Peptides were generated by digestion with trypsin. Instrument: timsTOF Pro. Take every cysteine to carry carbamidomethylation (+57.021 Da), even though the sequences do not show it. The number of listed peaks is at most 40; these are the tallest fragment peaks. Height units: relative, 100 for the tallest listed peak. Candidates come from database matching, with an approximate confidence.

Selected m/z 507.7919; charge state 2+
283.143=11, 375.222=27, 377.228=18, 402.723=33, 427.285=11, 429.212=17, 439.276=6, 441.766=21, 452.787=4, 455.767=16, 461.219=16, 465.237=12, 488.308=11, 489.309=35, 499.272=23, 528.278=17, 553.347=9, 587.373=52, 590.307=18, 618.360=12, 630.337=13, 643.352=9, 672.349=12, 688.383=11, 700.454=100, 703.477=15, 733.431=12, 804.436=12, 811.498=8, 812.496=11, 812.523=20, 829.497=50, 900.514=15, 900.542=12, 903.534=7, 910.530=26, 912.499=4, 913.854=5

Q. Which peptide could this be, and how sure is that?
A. NAELVIIDK (90%)

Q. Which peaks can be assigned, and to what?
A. y3 at 375.222; y4 at 488.308; y5 at 587.373; y6 at 700.454; y7 at 829.497; y8 at 900.542; y7-18 at 811.498; y8-18^2 at 441.766; precursor-17^2 at 499.272

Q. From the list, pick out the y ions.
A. y3, y4, y5, y6, y7 and y8.

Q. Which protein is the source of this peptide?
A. Serine aminopeptidase S33 domain-containing protein (SAMN05444388_101195, A0A1M5G022), residues 267 to 275.